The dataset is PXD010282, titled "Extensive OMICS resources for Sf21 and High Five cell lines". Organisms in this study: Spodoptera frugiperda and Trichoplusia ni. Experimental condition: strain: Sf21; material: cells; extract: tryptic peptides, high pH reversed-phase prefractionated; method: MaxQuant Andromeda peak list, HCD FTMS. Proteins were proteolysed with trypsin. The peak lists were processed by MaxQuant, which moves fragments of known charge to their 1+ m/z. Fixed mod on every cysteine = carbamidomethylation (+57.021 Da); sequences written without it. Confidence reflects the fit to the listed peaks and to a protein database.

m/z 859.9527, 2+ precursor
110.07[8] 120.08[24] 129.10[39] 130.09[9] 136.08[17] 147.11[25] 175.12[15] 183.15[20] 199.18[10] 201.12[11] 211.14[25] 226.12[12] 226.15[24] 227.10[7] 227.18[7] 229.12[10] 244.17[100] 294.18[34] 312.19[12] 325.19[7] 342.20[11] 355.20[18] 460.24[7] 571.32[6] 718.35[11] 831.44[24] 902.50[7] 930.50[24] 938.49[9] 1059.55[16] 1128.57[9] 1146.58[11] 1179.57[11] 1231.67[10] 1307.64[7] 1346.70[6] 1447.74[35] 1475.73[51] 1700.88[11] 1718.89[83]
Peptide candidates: {"[Formyl]-RDLGTFLVESLSEPK": "toss-up, 45%", "RDLGT[Formyl]FLVESLSEPK": "long shot, 10%", "anything else": "toss-up, 45%"}
Localization is not certain.
Observed mass: 1717.891 Da
Identified fragments, assuming the first: {"imm(F)": 120.08, "y1-H2O+": 129.10, "y1-NH3+": 130.09, "y1+": 147.11, "int(SL)": 201.12, "y2-H2O+": 226.15, "int(EP)": 227.10, "int(DL)": 229.12, "y2+": 244.17, "int(LVE)": 342.20, "y3-H2O+": 355.20, "y4+": 460.24, "b6+": 718.35, "b7+": 831.44, "b8+": 930.50, "b9+": 1059.55, "b10-H2O+": 1128.57, "b10+": 1146.58, "b12+": 1346.70, "a13+": 1447.74, "b13+": 1475.73, "parent+": 1718.89}